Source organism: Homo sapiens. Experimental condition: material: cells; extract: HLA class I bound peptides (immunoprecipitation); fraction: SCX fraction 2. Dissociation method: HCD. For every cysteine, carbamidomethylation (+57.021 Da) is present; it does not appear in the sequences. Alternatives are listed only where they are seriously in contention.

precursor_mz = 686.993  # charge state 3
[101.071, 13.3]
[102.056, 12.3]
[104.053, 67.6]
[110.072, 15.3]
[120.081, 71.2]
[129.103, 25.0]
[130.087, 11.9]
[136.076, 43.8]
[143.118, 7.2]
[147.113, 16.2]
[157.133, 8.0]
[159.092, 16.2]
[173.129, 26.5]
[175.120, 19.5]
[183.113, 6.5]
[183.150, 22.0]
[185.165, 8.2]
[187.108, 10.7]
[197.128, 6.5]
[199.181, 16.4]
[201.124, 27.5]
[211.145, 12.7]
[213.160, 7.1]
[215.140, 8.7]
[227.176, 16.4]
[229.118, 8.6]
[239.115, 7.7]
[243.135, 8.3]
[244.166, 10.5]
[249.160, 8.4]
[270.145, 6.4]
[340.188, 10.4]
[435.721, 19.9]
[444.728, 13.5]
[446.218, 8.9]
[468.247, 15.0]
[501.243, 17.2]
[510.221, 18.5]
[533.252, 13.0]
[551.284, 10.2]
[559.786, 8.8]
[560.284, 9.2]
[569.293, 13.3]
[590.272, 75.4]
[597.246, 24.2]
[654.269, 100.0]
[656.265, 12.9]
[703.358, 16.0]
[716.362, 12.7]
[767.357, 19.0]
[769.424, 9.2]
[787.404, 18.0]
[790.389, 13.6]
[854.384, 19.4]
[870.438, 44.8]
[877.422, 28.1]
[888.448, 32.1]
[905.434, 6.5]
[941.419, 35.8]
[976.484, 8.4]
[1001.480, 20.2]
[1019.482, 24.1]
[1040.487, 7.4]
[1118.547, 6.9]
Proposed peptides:
* PLEQTFATMVSSLGSGMM[Oxidation]R: toss-up, 50%
* PLEQTFATMVSSLGSGM[Oxidation]MR: toss-up, 50%
The doubt is over which residue is modified.
From protein: Phosphatidylinositol-3-phosphatase SAC1 (SACM1L, Q9NTJ5)
Species: Homo sapiens
Neutral mass: 2057.957 Da
Labelled peaks (first sequence):
* 101.071 = Q immonium
* 102.056 = E immonium
* 104.053 = M immonium
* 120.081 = F immonium
* 173.129 = internal SL-CO
* 175.120 = y1
* 183.113 = internal SL-H2O
* 183.150 = a2
* 187.108 = internal VS
* 201.124 = internal SL
* 211.145 = b2
* 215.140 = internal LE-CO
* 243.135 = internal LE
* 340.188 = b3
* 446.218 = y4-CH4SO
* 468.247 = b4
* 510.221 = y4
* 533.252 = y5-CH4SO
* 551.284 = b5-H2O
* 569.293 = b5
* 590.272 = y6-CH4SO
* 597.246 = y5
* 654.269 = y6
* 703.358 = y7-CH4SO
* 716.362 = b6
* 767.357 = y7
* 787.404 = b7
* 790.389 = y8-CH4SO
* 854.384 = y8
* 870.438 = b8-H2O
* 877.422 = y9-CH4SO
* 888.448 = b8
* 941.419 = y9
* 976.484 = y10-CH4SO
* 1001.480 = b9-H2O
* 1019.482 = b9
* 1040.487 = y10
* 1118.547 = b10